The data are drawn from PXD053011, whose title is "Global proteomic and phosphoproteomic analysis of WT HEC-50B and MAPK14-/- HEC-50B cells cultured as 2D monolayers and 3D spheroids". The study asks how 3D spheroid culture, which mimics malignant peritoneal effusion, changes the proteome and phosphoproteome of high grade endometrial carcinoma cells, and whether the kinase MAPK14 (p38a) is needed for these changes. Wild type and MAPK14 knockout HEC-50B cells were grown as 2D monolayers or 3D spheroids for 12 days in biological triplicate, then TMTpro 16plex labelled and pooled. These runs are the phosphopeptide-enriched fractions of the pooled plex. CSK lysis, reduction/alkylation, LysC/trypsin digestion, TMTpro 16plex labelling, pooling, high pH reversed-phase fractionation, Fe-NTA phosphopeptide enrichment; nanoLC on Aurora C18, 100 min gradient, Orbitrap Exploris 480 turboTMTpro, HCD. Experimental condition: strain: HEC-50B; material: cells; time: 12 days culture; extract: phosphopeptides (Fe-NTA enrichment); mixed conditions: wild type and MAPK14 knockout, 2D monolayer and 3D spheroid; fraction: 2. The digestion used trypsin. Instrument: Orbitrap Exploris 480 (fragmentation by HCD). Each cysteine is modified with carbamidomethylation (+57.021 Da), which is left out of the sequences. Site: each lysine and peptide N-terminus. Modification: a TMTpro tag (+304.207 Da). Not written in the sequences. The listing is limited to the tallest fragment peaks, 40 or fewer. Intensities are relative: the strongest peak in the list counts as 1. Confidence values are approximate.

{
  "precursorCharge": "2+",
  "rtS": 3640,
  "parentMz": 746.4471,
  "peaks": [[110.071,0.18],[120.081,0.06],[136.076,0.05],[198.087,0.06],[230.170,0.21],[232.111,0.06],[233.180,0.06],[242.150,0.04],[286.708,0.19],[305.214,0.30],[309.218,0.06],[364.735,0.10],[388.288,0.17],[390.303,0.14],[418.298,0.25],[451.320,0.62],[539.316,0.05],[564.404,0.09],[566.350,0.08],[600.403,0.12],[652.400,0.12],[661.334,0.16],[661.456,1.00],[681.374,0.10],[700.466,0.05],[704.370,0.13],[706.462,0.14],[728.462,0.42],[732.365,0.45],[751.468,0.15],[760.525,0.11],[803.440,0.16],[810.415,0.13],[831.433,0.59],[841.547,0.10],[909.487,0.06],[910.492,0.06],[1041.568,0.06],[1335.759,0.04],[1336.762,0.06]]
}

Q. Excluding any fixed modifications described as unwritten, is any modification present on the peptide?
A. Yep: phosphorylation on Y2.

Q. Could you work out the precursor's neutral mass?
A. That works out to 1490.880 Da: (m/z − 1.00728) × 2.

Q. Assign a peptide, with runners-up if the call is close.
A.
#1 IY[Phospho]AVPIK: 99%

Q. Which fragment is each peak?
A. 136.076 Imm-Y, 305.214 tag ion, 390.303 a1, 418.298 b1, 451.320 y1, 564.404 y2, 661.334 b2, 661.456 y3, 704.370 a3, 732.365 b3, 760.525 y4, 803.440 a4, 831.433 b4, 1041.568 b6

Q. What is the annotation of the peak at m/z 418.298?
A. That peak, m/z 418.298, is b1: the first residue (I), charge 1+.

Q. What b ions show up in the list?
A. b1, b2, b3, b4 and b6.